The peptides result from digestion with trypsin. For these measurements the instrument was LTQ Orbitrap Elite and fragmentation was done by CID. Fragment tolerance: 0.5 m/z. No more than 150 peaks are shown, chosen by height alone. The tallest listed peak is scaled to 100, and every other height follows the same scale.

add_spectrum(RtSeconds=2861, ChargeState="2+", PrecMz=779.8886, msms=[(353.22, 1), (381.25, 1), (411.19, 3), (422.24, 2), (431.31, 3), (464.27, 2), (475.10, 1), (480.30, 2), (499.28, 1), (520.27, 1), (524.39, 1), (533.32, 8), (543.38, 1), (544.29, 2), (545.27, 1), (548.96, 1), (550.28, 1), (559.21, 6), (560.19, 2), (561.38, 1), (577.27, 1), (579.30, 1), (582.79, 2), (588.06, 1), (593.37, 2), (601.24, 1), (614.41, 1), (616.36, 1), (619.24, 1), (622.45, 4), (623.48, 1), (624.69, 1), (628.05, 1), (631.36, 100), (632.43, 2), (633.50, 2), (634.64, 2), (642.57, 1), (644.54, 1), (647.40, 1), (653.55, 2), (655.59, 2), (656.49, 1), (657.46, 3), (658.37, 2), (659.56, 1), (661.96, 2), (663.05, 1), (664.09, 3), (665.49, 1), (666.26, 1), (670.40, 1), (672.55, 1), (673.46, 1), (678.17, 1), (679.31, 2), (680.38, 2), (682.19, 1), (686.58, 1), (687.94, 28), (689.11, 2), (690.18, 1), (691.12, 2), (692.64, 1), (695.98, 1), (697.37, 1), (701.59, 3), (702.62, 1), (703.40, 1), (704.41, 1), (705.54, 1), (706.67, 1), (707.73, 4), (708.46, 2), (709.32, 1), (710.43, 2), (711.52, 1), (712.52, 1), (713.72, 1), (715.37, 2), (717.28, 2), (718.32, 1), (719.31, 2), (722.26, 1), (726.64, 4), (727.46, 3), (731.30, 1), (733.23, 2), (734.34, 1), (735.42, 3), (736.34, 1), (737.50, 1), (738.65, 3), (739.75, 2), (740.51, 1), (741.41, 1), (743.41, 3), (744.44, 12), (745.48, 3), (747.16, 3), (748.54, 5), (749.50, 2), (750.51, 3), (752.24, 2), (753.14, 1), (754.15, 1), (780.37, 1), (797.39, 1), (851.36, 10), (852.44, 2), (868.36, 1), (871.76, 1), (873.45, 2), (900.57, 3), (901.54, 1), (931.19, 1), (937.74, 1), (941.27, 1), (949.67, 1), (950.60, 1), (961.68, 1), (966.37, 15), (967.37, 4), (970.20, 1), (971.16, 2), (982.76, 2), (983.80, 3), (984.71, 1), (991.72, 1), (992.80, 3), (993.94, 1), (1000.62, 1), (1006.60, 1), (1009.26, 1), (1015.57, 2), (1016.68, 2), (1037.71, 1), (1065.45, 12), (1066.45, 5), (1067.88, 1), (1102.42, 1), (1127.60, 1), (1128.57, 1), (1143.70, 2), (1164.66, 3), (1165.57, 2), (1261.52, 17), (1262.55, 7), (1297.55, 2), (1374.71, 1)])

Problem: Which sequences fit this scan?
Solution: ALLPVVDYEHC(+57.02)SR
How sure: secure

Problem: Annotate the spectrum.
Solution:
y3 +C(+57.02)SR 422.24
y4 +H 559.21
y6 +YE 851.36
y7 +D 966.37
y8 +V 1065.45
y8(2+) 533.32
y10 +PV 1261.52
y10(2+) 631.36
y11(2+) +L 687.94
y12(2+) +L 744.44
b6 593.37
b7 +D 708.46
b11 1297.55
y4 13C 560.19
b7 13C 709.32
y6 13C 852.44
y7 13C 967.37
y8 13C 1066.45
y10 13C 1262.55

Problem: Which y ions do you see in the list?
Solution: y3, y4, y6, y7, y8, y10, y11 and y12.